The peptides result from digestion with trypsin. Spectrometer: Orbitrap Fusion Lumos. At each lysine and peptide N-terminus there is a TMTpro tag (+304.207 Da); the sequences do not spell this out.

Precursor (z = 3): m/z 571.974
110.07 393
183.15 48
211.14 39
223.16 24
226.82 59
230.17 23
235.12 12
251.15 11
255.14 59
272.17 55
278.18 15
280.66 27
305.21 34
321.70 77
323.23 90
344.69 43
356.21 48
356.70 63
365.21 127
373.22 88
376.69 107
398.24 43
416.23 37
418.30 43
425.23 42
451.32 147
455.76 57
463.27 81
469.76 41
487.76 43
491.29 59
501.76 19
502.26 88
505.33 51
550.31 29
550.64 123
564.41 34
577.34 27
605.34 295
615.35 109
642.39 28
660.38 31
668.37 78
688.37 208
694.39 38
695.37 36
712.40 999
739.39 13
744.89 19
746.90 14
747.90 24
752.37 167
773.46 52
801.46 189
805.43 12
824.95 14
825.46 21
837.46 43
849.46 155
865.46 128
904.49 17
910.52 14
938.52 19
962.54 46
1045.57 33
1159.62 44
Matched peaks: 272.17 = y2, 373.22 = y3, 502.26 = y4, 615.35 = y5, 712.40 = y6, 356.70 = y6^2, 849.46 = y7, 425.23 = y7^2, 962.54 = y8, 491.29 = b1, 605.34 = b2, 752.37 = b3, 865.46 = b4, 501.76 = b5^2, 255.14 = y2-17, 694.39 = y6-18, 695.37 = y6-17, 416.23 = y7-18^2, 1045.57 = y9-64, 1159.62 = y10-64, 688.37 = b3-64, 801.46 = b4-64, 938.52 = b5-64, 577.34 = a2, 837.46 = a4, 550.64 = p-64^3, 183.15 = internal PL-28, 211.14 = internal PL, 223.16 = internal LH-28, 235.12 = internal HP, 251.15 = internal LH, 110.07 = Imm-H, 305.21 = cleaved tag
Matches: {"WNM[Oxidation]LHPLETPR": "confident"}
Calculated mass: 1712.8993 Da
Bond coverage: 9 of 10
Residues whose order the peaks leave open: P10-R11